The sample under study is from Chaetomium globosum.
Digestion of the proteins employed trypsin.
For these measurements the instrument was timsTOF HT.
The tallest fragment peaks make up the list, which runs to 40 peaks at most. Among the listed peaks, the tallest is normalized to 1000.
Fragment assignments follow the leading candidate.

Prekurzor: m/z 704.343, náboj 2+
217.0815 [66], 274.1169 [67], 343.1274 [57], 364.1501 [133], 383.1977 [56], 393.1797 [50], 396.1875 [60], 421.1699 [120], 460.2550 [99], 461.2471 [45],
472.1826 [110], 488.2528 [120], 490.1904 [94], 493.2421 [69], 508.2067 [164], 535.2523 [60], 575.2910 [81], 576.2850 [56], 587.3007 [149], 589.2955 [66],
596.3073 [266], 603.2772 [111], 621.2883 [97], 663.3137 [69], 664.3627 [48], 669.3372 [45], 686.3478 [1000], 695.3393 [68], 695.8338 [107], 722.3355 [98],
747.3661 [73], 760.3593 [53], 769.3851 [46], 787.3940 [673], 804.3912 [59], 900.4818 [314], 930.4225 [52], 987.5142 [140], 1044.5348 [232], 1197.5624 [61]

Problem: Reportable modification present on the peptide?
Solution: No modifications to list.

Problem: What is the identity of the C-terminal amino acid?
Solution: Lysine, symbol K.

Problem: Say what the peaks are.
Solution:
m/z 686.3478: y6
m/z 787.3940: y7
m/z 900.4818: y8
m/z 596.3073: y11²⁺
m/z 1044.5348: y10
m/z 508.2067: b5
m/z 587.3007: y11-H2O²⁺
m/z 987.5142: y9
m/z 364.1501: b3
m/z 421.1699: b4
m/z 603.2772: b6-H2O
m/z 695.8338: prec-NH3²⁺
m/z 460.2550: y4
m/z 722.3355: b7
m/z 621.2883: b6
m/z 490.1904: b5-H2O
m/z 695.3393: prec-H2O²⁺
m/z 217.0815: b2
m/z 589.2955: y5
m/z 930.4225: b9-H2O
m/z 393.1797: a4
m/z 769.3851: y7-H2O

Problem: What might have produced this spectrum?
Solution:
  SEFGSITPENAQK, confident, 99%

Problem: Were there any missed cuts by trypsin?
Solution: Zero missed sites.